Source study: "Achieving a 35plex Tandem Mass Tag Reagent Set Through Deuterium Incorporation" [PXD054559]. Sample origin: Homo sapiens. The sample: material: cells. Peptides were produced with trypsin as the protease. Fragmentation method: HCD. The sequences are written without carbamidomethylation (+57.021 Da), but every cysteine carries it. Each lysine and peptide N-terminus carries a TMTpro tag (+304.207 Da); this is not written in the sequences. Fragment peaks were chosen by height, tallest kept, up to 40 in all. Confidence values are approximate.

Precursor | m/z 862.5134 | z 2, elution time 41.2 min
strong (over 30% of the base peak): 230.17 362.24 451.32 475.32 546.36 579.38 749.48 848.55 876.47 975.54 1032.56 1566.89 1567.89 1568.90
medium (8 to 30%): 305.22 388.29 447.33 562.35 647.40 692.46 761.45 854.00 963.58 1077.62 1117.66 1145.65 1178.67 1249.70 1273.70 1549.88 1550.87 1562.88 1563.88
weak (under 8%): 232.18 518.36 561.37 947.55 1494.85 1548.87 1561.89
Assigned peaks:
  451.32 y1 +K
  579.38 y2 +Q
  692.46 y3 +I
  749.48 y4 +G
  848.55 y5 +V
  963.58 y6 +D
  1077.62 y7 +N
  1178.67 y8 +T
  1249.70 y9 +A
  362.24 b1 +G
  475.32 b2 +I
  546.36 b3 +A
  647.40 b4 +T
  761.45 b5 +N
  876.47 b6 +D
  975.54 b7 +V
  1032.56 b8 +G
  1145.65 b9 +I
  1273.70 b10 +Q
  561.37 y2-H2O
  562.35 y2-NH3
  447.33 a2
  518.36 a3
  947.55 a7
  1117.66 a9
  854.00 precursor-NH3++
  305.22 tag ion
Leading candidate: GIATNDVGIQK
Conf.: 0.99
Mods: only the fixed ones; Molecular formula: C63[13C]14H132N16[15N]4O23; Theoretical neutral mass: 1723.0125 Da; Mass error: -0.2 ppm; Share of listed intensity explained: 76%; From protein: Electron transfer flavoprotein-ubiquinone oxidoreductase, mitochondrial (ETFDH, Q16134); Protein positions: 213-223; Species: Homo sapiens; Measured neutral mass: 1723.012 Da